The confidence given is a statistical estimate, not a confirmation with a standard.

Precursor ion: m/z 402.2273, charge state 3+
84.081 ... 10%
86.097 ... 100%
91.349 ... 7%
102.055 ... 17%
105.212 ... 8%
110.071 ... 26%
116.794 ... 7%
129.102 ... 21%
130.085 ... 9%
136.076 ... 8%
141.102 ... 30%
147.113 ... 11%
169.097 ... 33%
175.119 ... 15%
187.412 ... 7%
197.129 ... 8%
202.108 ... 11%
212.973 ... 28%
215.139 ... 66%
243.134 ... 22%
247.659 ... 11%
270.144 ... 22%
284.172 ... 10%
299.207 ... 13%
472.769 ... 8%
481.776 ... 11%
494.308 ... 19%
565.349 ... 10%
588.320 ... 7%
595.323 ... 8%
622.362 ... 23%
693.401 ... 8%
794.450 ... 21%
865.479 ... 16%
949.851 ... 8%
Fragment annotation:
147.113	y1
284.172	y2
494.308	y4
247.659	y4^2
565.349	y5
622.362	y6
693.401	y7
794.450	y8
865.479	y9
481.776	y10^2
243.134	b2
129.102	y1-18
130.085	y1-17
472.769	y10-18^2
215.139	a2
141.102	int. PA-28
169.097	int. PA
270.144	int. PAT
84.081	K-17 immonium
86.097	L/I immonium
102.055	E immonium
110.071	H immonium
Assignment: LEPATAGAPLHK [99%]
Chemical formula: C54H89N15O16
Calculated mass: 1203.6612 Da
Matched intensity: 79%
From protein: Tensin-1 (TNS1, Q9GLM4)
Organism: Bos taurus
Observed mass: 1203.660 Da
Peptide ends: one end was not made by the enzyme
Residues the ladder does not order: L1-E2, P9-L10

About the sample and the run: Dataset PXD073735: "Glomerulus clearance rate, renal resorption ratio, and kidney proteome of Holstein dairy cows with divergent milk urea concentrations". Sample source (organism): Bos taurus. Sample details: strain: German Holstein; material: kidney cortex and medulla; medium: total mixed ration, 15% crude protein. Protein digestion was performed with trypsin. MS instrument: Q Exactive HF.